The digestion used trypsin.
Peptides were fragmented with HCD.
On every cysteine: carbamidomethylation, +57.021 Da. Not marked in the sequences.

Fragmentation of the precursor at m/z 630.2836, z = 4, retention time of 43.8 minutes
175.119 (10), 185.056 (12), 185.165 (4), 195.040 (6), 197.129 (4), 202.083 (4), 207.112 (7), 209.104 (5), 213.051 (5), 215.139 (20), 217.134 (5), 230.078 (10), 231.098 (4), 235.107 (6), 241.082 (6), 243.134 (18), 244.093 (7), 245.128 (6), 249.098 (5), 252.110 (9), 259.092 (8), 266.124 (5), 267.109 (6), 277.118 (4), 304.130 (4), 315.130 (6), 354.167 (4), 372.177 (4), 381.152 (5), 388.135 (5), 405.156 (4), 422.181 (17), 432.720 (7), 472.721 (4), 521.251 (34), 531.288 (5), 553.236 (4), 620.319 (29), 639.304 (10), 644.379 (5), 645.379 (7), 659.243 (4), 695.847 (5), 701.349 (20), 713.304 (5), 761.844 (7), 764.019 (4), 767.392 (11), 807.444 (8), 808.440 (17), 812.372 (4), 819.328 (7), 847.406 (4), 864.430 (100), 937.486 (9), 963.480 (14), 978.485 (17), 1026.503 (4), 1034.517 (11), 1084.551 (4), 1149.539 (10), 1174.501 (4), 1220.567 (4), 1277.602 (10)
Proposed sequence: DNTDAHQLTYDEHNPFVVCSR
Assignment confidence: 99%
Mods: only the fixed ones
Chemical formula: C106H156N32O38S
Monoisotopic mass: 2517.0979 Da
Error: +2.9 ppm
Bonds covered: 10 of 20
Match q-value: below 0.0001
Order not shown by the fragments: D1-N2, T3-L8, Y10-H13, C19-S20
Labelled peaks: 175.119 is y1+, 422.181 is y3+, 521.251 is y4+, 620.319 is y5+, 767.392 is y6+, 864.430 is y7+, 432.720 is y7++, 978.485 is y8+, 761.844 is y12++, 812.372 is y13++, 230.078 is b2+, 245.128 is y2-NH3+, 405.156 is y3-NH3+, 847.406 is y7-NH3+, 213.051 is b2-NH3+, 819.328 is b14-NH3++, 202.083 is a2+, 197.129 is internal LT-H2O, 209.104 is internal AH, 215.139 is internal LT, 249.098 is internal EH-H2O, 252.110 is internal HN, 266.124 is internal HQ, 267.109 is internal EH, 381.152 is internal EHN
Another precursor seems to contribute: IEEELGADAVYAGHNFR/3 at m/z 630.97, with 243.134 is b2+, 372.177 is b3+, 701.349 is y6+, 963.480 is y8+, 1034.517 is y9+, 1149.539 is y10+, 1277.602 is y12+